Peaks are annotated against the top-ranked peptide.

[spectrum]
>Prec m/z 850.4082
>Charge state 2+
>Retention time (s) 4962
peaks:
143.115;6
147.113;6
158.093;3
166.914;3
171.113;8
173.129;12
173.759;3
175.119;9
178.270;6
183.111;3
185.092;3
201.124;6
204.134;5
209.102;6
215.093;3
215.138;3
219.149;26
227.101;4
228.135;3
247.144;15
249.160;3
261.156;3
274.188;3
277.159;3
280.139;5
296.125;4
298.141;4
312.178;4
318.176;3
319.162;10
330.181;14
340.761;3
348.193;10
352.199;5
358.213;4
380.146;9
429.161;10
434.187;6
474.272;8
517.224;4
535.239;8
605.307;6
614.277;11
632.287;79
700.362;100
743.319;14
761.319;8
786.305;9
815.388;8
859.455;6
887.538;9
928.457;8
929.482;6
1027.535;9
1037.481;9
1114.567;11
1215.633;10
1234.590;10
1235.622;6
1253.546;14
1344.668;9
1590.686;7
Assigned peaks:
mz,ion
632.287,y6+
219.149,a2+
247.144,b2+
330.181,b3-H2O+
1253.546,y11+
743.319,y7-H2O+
614.277,y6-H2O+
348.193,b3+
429.161,internal PTDD
319.162,y3+
380.146,internal SEY
1037.481,y9+
761.319,y7+
535.239,y5+
147.113,y1+
434.187,y4+
204.134,y2+
517.224,y5-H2O+
Match: FVTVSEYLEPTDDGK
Reliability: 0.99
PTMs: none
Chemical formula: C76H114N16O28
Precursor error: +1.8 ppm
Explained intensity: 43%
Neutral mass: 1698.802 Da

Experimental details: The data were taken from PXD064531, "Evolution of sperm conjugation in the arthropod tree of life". The enzyme used for digestion was trypsin. Source instrument: Orbitrap Fusion Lumos.